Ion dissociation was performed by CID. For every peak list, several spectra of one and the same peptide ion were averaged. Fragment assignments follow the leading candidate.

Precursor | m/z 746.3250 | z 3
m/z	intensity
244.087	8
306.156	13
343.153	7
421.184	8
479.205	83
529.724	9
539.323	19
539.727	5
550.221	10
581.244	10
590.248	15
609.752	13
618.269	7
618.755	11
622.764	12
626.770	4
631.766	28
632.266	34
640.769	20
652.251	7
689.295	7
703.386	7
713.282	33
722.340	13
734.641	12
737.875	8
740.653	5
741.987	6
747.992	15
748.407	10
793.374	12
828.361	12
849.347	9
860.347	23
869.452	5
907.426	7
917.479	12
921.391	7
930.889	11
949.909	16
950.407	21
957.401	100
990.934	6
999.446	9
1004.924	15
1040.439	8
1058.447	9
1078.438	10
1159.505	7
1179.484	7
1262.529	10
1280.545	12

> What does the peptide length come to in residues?
A total of 19 residues.

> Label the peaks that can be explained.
[(306.156, "y2"), (421.184, "y3"), (550.221, "y4"), (713.282, "y5"), (860.347, "y6"), (957.401, "y7"), (479.205, "y7++"), (1058.447, "y8"), (529.724, "y8++"), (1159.505, "y9"), (930.889, "y15++"), (1078.438, "b10"), (539.727, "b10++"), (1179.484, "b11"), (590.248, "b11++"), (1280.545, "b12"), (640.769, "b12++"), (689.295, "b13++"), (1040.439, "y8-H2O"), (581.244, "b11-H2O++"), (1262.529, "b12-H2O"), (631.766, "b12-H2O++"), (632.266, "b12-NH3++"), (740.653, "prec-NH3+++"), (652.251, "int(PFYED)")]

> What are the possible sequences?
GTAFASHQYDTTPFYEDMR
Reliability: high
Competing matches: n/a